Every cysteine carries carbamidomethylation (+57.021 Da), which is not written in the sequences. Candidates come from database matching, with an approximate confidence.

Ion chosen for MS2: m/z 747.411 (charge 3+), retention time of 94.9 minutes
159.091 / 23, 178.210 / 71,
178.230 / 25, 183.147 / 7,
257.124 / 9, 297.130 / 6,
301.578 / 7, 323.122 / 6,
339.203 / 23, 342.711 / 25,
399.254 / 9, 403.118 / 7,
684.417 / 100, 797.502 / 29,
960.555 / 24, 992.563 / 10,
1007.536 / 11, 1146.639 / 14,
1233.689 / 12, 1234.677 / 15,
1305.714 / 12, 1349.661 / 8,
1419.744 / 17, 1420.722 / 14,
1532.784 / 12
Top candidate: AGQPLQLLDASWYLPK[GG]LGR, 0.90
Modifications: a diglycine remnant of ubiquitin on K16 | Chemical formula: C103H162N28O28 | Calculated monoisotopic mass: 2239.2113 Da | Matched intensity: 62% | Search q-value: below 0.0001 | Taxon: Homo sapiens
Annotation: 159.091 immonium W | 257.124 b3 | 339.203 internal QPL | 342.711 y5(2+) | 399.254 y6(2+) | 684.417 y5 | 797.502 y6 | 960.555 y7 | 992.563 y16(2+) | 1007.536 b10 | 1146.639 y8 | 1233.689 y9 | 1419.744 y11

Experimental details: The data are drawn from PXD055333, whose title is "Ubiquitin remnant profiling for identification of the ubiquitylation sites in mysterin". The sample was obtained from Homo sapiens. The sample: strain: HEK293T; material: cells; genotype: mysterin RING finger and ATPase mutant (H4014N/K2426A/K2775A) overexpression; extract: K-ε-GG ubiquitin remnant peptide enrichment. Proteolytic enzyme: trypsin. Instrument = Orbitrap Fusion Lumos; fragmentation = HCD.